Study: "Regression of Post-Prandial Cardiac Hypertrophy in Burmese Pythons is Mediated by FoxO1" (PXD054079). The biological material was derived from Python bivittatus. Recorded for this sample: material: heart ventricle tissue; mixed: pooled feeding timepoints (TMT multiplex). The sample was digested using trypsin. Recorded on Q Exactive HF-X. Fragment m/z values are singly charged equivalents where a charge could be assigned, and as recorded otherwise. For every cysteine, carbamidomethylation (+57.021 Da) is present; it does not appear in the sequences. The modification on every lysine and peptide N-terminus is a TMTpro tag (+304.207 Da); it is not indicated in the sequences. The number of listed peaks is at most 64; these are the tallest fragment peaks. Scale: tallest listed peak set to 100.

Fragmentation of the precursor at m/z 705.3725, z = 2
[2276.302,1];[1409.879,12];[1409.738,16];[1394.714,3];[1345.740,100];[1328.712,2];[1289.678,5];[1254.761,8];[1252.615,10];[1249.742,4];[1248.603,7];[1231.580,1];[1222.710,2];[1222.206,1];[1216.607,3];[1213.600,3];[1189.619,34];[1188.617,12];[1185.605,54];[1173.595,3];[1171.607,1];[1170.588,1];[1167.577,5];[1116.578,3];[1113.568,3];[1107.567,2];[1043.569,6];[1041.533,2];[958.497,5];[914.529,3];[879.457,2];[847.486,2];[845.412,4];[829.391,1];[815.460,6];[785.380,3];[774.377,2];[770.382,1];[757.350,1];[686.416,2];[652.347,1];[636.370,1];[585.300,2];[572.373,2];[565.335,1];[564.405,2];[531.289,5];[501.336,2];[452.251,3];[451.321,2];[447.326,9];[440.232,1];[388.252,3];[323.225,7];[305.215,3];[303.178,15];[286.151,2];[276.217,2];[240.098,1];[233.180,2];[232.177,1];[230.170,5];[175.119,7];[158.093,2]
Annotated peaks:
  175.119 y1
  303.178 y2
  531.289 y4
  774.377 y6
  845.412 y7
  958.497 y8
  452.251 b1
  565.335 b2
  636.370 b3
  879.457 b5
  1107.567 b7
  158.093 y1-NH3
  286.151 y2-NH3
  757.350 y6-NH3
  501.336 b2-CH4SO
  572.373 b3-CH4SO
  686.416 b4-CH4SO
  815.460 b5-CH4SO
  914.529 b6-CH4SO
  1043.569 b7-CH4SO
  1409.738 prec
  305.215 intact tag
Likeliest peptide: M[Oxidation]IANEVEQR, high, 90%
Formula: C52[13C]7H101N15[15N]2O20S
Precursor error: -0.0 ppm
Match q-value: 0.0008
Taxon: Python bivittatus
Observed mass: 1408.730 Da